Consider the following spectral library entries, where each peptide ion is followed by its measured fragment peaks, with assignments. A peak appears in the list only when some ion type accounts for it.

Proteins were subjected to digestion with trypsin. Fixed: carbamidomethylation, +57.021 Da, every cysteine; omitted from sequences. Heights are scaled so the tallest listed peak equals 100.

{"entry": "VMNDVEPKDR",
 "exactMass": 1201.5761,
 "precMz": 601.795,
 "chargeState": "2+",
 "ions": [[84.081, 24, "imm. K-NH3"], [104.053, 7, "imm. M"], [175.119, 52, "y1"], [203.121, 100, "a2"], [230.076, 8, "internal-ND"], [231.116, 34, "b2"], [329.147, 6, "internal-NDV"], [345.158, 7, "b3"], [361.118, 9, "internal-MND"], [460.185, 20, "b4"], [486.739, 36, "y8^2"], [515.293, 82, "y4"], [543.744, 7, "y9-NH3^2"], [552.260, 35, "y9^2"], [593.286, 24, "p-NH3^2"], [626.321, 8, "y5-H2O"], [644.334, 50, "y5"], [743.398, 41, "y6"], [858.432, 28, "y7"], [972.476, 89, "y8"]]}
Confidence: 0.99

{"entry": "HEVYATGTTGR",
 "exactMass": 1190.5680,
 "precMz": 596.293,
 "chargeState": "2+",
 "ions": [[102.055, 7, "imm. E"], [110.071, 100, "imm. H"], [112.087, 4, "imm. R-NH3"], [136.075, 11, "imm. Y"], [175.119, 30, "y1"], [239.115, 29, "a2"], [249.098, 20, "b2-H2O"], [267.108, 98, "b2"], [348.166, 39, "b3-H2O"], [366.176, 30, "b3"], [491.254, 8, "y5"], [529.238, 4, "b4"], [574.290, 21, "y6-H2O"], [575.286, 3, "y6-NH3"], [587.290, 24, "p-H2O^2"], [587.785, 8, "p-NH3^2"], [592.304, 13, "y6"], [600.272, 4, "b5"], [663.344, 24, "y7"], [808.388, 4, "y8-H2O"], [826.406, 55, "y8"], [925.472, 82, "y9"], [1054.517, 46, "y10"]]}
Confidence: 0.99

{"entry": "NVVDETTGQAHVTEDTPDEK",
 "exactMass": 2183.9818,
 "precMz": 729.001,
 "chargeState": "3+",
 "ions": [[173.128, 4, "internal-VT-CO"], [186.088, 5, "internal-GQ"], [186.123, 100, "a2"], [201.122, 5, "internal-VT"], [209.103, 4, "internal-AH"], [214.118, 37, "b2"], [258.145, 10, "y2-H2O"], [276.155, 16, "y2"], [313.186, 6, "b3"], [488.232, 18, "y4"], [589.284, 18, "y5"], [676.301, 4, "y12-H2O^2"], [764.348, 6, "y14^2"], [879.390, 16, "y16^2"], [934.390, 17, "y8"], [936.904, 31, "y17^2"], [977.932, 5, "y18-NH3^2"], [986.438, 43, "y18^2"], [1033.460, 10, "y9"], [1170.514, 11, "y10"]]}
Confidence: 0.99

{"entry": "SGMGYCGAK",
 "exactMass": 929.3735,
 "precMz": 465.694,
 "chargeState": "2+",
 "ions": [[84.081, 53, "imm. K-NH3"], [104.053, 98, "imm. M"], [117.066, 15, "a2"], [129.102, 100, "y1-H2O"], [130.086, 21, "y1-NH3"], [136.076, 42, "imm. Y"], [145.061, 20, "b2"], [147.113, 54, "y1"], [200.139, 8, "y2-H2O"], [201.123, 8, "y2-NH3"], [275.171, 9, "y3"], [393.665, 4, "y7^2"], [435.201, 12, "y4"], [598.265, 9, "y5"], [655.286, 65, "y6"], [786.329, 7, "y7"]]}
Confidence: 0.99